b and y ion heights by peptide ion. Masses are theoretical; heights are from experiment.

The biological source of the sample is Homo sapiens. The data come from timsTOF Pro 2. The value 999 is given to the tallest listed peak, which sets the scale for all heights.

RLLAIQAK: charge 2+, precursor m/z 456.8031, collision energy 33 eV
270.192 309 b2+
383.277 354 b3+
454.314 999 b4+
567.398 348 b5+
643.414 225 y6+
695.456 477 b6+
766.493 230 b7+

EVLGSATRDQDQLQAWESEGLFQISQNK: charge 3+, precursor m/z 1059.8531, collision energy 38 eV
476.246 306 y4+
589.330 477 y5+
690.344 783 y12++
707.352 999 b13++
717.389 342 y6+
771.381 828 b14++
806.900 963 b15++
964.461 558 b17++
1034.563 450 y9+
1072.498 738 b19++
1163.605 387 y10+
1351.656 810 b24++
1379.680 234 y12+
1475.220 441 y26++

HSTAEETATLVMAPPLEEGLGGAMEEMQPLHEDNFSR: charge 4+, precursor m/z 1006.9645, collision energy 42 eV
409.219 370 y3+
509.241 459 y8++
521.246 616 b10++
523.262 465 y4+
526.226 459 b5+
570.780 999 b11++
636.300 759 b12++
638.289 431 y5+
655.268 547 b6+
671.819 431 b13++
756.316 315 b7+
768.872 513 b15++
825.414 260 b16++
827.353 287 b8+
904.391 554 y7+
928.401 417 b9+
945.909 287 y16++
974.420 513 y17++
1039.509 705 b20++
1041.485 356 b10+
1059.473 513 y19++
1114.528 68 y9+
1140.553 212 b11+
1271.594 150 b12+
1293.584 315 y23++
1342.110 520 y24++
1342.631 438 b13+
1443.149 342 y26++

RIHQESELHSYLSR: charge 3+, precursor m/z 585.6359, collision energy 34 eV
262.151 284 y2+
375.235 419 y3+
376.196 777 b6++
381.698 641 y6++
407.251 148 b3+
440.717 542 b7++
502.762 469 y8++
535.310 148 b4+
538.298 851 y4+
546.278 444 y9++
565.789 481 b9++
610.799 542 y10++
625.330 999 y5+
664.353 290 b5+
751.385 370 b6+
762.389 389 y6+
875.473 204 y7+
880.427 432 b7+
993.511 117 b8+
1004.516 395 y8+
1091.548 74 y9+
1130.570 345 b9+
1220.591 321 y10+

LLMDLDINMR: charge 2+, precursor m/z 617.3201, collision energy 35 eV
420.202 576 y3+
473.243 608 b4+
533.286 348 y4+
648.313 608 y5+
761.397 271 y6+
876.424 999 y7+
1007.465 793 y8+
1120.549 434 y9+

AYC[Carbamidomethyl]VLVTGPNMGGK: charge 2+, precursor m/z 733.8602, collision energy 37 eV
392.196 165 y4+
395.138 807 b3+
494.207 999 b4+
607.291 483 b5+
660.313 344 y7+
706.359 265 b6+
761.361 827 y8+
860.429 529 y9+
973.514 271 y10+
1072.582 496 y11+
1232.613 79 y12+

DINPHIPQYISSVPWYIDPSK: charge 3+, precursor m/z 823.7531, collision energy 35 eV
446.225 656 y4+
503.256 999 y8++
539.769 812 b9++
552.790 617 y9++
596.311 773 b10++
690.357 390 b6+
722.372 78 y6+
915.468 304 b8+
1005.504 562 y8+
1015.523 320 y17++
1078.532 437 b9+
1104.572 273 y9+
1191.616 375 b10+
1278.636 476 y11+
1278.648 164 b11+

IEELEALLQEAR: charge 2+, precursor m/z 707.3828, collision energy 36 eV
246.156 999 y2+
372.177 823 b3+
503.257 480 y4+
614.303 267 b5+
616.341 648 y5+
685.340 343 b6+
729.425 397 y6+
798.424 191 b7+
800.462 435 y7+
929.505 328 y8+
1042.589 442 y9+
1171.632 610 y10+
1300.674 389 y11+

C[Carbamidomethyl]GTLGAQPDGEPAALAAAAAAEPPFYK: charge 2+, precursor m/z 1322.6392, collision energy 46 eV
319.107 999 b3+
560.250 984 b6+
651.350 565 y5+
688.308 333 b7+
922.467 159 y8+
1206.615 507 y12+
1254.542 130 b13+
1461.774 319 y15+

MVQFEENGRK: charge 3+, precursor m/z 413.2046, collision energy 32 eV
360.235 452 y3+
440.220 491 y7++
474.278 396 y4+
506.243 674 b4+
546.251 262 b9++
603.321 531 y5+
732.363 999 y6+
879.432 500 y7+

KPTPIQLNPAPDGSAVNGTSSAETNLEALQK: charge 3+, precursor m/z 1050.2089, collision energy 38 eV
530.811 999 b10++
701.419 373 y6+
708.878 539 b14++
793.930 404 b16++
850.952 626 b17++
892.525 159 b8+
916.510 301 y8+
973.503 555 b20++
1045.006 476 y21++
1045.552 420 y9+
1052.537 864 b22++
1116.589 500 y10+
1129.051 460 y23++
1167.582 531 b24++
1203.622 523 y11+
1391.701 325 y13+
1448.723 333 y14+